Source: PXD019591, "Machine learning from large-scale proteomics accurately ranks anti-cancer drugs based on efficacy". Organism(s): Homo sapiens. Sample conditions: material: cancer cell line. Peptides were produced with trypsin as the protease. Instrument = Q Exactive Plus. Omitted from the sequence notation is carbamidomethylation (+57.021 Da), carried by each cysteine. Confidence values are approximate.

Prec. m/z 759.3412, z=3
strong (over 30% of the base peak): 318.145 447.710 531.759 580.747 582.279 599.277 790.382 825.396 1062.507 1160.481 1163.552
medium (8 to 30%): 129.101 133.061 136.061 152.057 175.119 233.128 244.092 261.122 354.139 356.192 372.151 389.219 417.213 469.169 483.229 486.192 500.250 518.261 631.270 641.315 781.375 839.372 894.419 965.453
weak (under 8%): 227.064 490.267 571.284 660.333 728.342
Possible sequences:
* DQQNLPYGVTPAS(ph)PSGHSQGR | very strong, 99%
Modifications: phosphorylation on S13
Monoisotopic mass: 2275.0019 Da
Error: -0.1 ppm
Matched intensity: 85%
Cleavages seen: 10 of 20
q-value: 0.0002
Organism: Homo sapiens
Residues the ladder does not order: D1-Q2, P6-V9, P11-S13, G16-G20
Explained peaks: y1 175.12, b2-NH3 227.06, internal-PY-CO 233.13, b2 244.09, internal-PY 261.12, internal-PYG 318.15, b3-H2O 354.14, internal-QNL 356.19, b3 372.15, internal-PYGV 417.21, y9-H3PO4 2+ 447.71, b4-NH3 469.17, y10-H3PO4 2+ 483.23, b4 486.19, internal-PYGVT 518.26, y11-H3PO4 2+ 531.76, a5 571.28, y11 2+ 580.75, y12-H3PO4 2+ 582.28, b5 599.28, y12 2+ 631.27, y6 641.32, y7 728.34, y16-H3PO4 2+ 790.38, y8 825.40, y16 2+ 839.37, y9-H3PO4 894.42, y10-H3PO4 965.45, y11-H3PO4 1062.51, y11 1160.48, y12-H3PO4 1163.55